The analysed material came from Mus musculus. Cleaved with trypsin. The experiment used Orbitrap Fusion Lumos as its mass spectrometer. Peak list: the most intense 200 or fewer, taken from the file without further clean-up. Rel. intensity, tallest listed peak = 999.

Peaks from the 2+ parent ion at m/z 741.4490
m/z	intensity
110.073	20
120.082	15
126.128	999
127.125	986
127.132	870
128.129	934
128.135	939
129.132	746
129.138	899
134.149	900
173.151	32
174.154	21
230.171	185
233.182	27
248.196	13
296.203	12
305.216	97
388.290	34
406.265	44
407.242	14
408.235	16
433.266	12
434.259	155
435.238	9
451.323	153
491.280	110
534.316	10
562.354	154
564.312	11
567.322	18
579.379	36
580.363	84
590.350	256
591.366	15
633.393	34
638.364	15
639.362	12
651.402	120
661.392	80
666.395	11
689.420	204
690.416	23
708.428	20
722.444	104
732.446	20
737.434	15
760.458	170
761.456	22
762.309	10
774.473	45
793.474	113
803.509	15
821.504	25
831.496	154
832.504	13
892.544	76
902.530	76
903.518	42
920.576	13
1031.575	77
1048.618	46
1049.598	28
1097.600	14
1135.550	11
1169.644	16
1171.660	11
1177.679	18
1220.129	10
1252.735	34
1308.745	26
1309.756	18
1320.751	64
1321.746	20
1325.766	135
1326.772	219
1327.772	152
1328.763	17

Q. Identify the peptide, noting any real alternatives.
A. (+304.21)-EGVVAAAEK(+304.21)
Reliability: confident
Not ruled out: none

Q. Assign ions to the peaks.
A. 451.323 (y1), 580.363 (y2), 651.402 (y3), 722.444 (y4), 793.474 (y5), 892.544 (y6), 434.259 (b1), 491.280 (b2), 590.350 (b3), 689.420 (b4), 760.458 (b5), 831.496 (b6), 902.530 (b7), 1031.575 (b8), 633.393 (y3-H2O), 406.265 (a1), 562.354 (a3), 732.446 (precursor-H2O^2+), 305.216 (cleaved tag), 126.128 (tag reporter), 127.125 (tag reporter), 127.132 (tag reporter), 128.129 (tag reporter), 128.135 (tag reporter), 129.132 (tag reporter), 129.138 (tag reporter), 134.149 (tag reporter), 761.456 (b5 iso1), 832.504 (b6 iso1)
Probably co-isolated: (+304.21)-EQVLEQK(+304.21) (2+), giving 579.379 (y2), 708.428 (y3), 774.473 (b4), 821.504 (y4), 903.518 (b5), 920.576 (y5)